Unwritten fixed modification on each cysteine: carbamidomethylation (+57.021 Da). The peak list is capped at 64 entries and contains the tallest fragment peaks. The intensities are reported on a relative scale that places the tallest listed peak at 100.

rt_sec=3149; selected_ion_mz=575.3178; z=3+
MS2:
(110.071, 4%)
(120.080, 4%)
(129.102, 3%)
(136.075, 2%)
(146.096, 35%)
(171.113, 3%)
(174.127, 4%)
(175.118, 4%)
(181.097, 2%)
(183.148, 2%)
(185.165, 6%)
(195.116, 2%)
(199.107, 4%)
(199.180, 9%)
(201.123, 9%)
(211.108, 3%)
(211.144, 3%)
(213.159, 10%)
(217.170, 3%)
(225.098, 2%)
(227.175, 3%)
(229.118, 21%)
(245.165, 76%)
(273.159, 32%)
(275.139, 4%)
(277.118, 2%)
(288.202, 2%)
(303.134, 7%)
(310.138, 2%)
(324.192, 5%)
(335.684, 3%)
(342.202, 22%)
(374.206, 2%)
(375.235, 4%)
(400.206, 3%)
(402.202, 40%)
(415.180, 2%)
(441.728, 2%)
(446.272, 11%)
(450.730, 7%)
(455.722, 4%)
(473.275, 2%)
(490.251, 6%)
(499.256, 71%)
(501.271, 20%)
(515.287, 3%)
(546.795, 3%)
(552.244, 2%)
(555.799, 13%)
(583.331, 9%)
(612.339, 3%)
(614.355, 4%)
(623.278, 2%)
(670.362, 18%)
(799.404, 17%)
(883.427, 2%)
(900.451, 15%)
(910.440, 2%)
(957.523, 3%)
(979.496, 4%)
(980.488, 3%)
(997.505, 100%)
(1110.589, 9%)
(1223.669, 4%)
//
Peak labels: y1+ 175.118; y2+ 288.202; y3+ 375.235; y4+ 446.272; y5+ 583.331; y6+ 670.362; y6++ 335.684; y7+ 799.404; y7++ 400.206; y8+ 900.451; y8++ 450.730; y9+ 997.505; y9++ 499.256; y10+ 1110.589; y10++ 555.799; y11+ 1223.669; y11++ 612.339; b2+ 273.159; b3+ 402.202; b4+ 501.271; b5+ 614.355; y8-NH3+ 883.427; y8-H2O++ 441.728; y9-H2O+ 979.496; y9-H2O++ 490.251; y10-H2O++ 546.795; a2+ 245.165; a3+ 374.206; a4+ 473.275; PT-CO internal 171.113; PT-H2O internal 181.097; LP-CO internal 183.148; VL-CO internal 185.165; PT internal 199.107; LL-CO internal 199.180; SL internal 201.123; EV-H2O internal 211.108; LP internal 211.144; VL internal 213.159; SH internal 225.098; LL internal 227.175; EV internal 229.118; FE internal 277.118; EVL-H2O internal 324.192; EVL internal 342.202; PTES internal 415.180; PTESH internal 552.244; PTESHA internal 623.278; Imm-H 110.071; Imm-F 120.080
Proposed peptide: [Delta:H(2)C(2)]-VFEVLLPTESHASLR
Assignment confidence: probable
Modified residues: an acetaldehyde adduct on the N-terminus
Calculated mass: 1722.9305 Da
Explained intensity: 89%
Protein: Transcription termination/antitermination protein NusG (nusG, A0A0H5B8A8)
Taxon: Prevotella intermedia
Neutral mass: 1722.932 Da

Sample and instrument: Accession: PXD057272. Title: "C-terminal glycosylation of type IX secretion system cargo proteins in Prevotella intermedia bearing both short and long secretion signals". Taxon: Prevotella intermedia ATCC 25611 = DSM 20706. Anaerobic culture 24 h; membrane, vesicle and culture fluid fractions; partial TFMS deglycosylation; SDS-PAGE into 12 gel segments, in-gel trypsin digestion; nanoLC-MS/MS on Orbitrap Fusion Lumos with FAIMS (-25/-45 V), HCD and targeted CID. Sample details: strain: ATCC 25611; medium: brain-heart infusion and tryptic soy broth with hemin, vitamin K and cysteine; time: 24 h growth. The digest was prepared with trypsin. Data were collected on Orbitrap Fusion Lumos.